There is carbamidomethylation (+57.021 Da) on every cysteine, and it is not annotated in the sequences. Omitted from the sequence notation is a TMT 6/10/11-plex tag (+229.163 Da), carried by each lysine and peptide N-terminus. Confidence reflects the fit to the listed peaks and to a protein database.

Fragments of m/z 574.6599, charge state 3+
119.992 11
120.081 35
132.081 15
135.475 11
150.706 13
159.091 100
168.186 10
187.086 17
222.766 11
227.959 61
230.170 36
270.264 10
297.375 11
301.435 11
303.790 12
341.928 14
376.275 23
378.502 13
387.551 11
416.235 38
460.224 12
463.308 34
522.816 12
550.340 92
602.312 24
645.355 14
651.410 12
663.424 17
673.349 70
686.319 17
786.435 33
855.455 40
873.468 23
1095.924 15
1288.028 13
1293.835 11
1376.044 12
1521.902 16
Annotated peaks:
| m/z | ion |
|---|---|
| 376.275 | y_1 |
| 463.308 | y_2 |
| 550.340 | y_3 |
| 663.424 | y_4 |
| 416.235 | b_2 |
| 602.312 | b_3 |
| 673.349 | b_4 |
| 786.435 | b_5 |
| 873.468 | b_6 |
| 645.355 | y_9-NH3++ |
| 855.455 | b_6-H2O |
| 159.091 | imm. W |
| 230.170 | tag ion |
Best candidate: ADWALSWISSK (0.99)
Mods: only the fixed ones
Chemical formula: C75[13C]8H126N16[15N]2O21
Calculated monoisotopic mass: 1720.9554 Da
Cleavages seen: 9 of 10
Protein's organism: Drosophila melanogaster

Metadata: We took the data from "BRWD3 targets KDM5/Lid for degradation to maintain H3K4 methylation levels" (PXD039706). The origin of the sample is Drosophila melanogaster. Experimental condition: material: embryos; time: 18-24 h after egg laying; extract: anti-HA immunoprecipitation; mixed conditions: BRWD3-HA IP and Oregon-R control IP, 3 replicates each. Proteolysis was carried out with trypsin. Mass spectrometer Orbitrap Fusion, fragmentation HCD.